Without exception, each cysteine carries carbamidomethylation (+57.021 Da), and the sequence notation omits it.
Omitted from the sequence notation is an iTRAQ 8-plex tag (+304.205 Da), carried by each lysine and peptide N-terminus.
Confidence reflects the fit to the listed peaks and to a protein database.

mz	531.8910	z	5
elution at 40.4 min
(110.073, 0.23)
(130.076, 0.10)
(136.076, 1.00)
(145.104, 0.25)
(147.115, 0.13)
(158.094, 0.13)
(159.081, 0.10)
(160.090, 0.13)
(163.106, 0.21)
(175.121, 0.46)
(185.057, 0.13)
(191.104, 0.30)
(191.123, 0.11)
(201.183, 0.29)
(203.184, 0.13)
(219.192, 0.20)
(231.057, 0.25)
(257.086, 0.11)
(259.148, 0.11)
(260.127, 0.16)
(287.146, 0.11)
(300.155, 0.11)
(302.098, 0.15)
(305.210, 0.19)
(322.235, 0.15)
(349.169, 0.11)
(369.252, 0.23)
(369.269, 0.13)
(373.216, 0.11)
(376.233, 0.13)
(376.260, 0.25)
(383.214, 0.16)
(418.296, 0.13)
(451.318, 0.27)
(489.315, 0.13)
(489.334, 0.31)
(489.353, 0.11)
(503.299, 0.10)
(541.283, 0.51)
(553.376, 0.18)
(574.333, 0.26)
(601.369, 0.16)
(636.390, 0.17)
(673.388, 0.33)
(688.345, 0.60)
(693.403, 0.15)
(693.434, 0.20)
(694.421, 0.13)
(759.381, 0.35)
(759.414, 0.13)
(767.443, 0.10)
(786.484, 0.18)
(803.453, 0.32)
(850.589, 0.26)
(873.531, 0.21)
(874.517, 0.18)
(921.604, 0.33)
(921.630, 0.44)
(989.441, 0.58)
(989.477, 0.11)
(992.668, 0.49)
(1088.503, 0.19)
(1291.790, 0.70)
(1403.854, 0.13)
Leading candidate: KLAALADLYVN(deam)DAFGTAHR
Reliability: probable
Formula: C106[13C]14H191N31[15N]2O34
Calculated monoisotopic mass: 2654.4642 Da
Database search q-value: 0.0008
Measured neutral mass: 2654.419 Da
Order not fixed by the main ion series: A6-D7, L8-Y9, N11-D12, G15-T16, A17-H18
Peak labels:
136.076: imm Y
1291.790: b7+
688.345: y6+
989.441: y9+
541.283: y5+
992.668: b4+
175.121: y1+
921.630: b3+
759.381: y7+
850.589: b2+
231.057: int(N(deam)D)
110.073: imm H
369.252: b1++
1088.503: y10+
305.210: cleaved tag
553.376: b5++
383.214: y3+
302.098: int(N(deam)DA)
694.421: b8-NH3++
158.094: y1-NH3+
300.155: int(LAD)

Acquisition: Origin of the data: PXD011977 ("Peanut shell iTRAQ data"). Organism of origin: Arachis hypogaea. Sample conditions: run type: fraction series; material: shell; extract: high-pH reversed-phase peptide fraction; itraq channels: mixed treatment conditions. Proteolysis: trypsin. The spectra were recorded on TripleTOF 5600.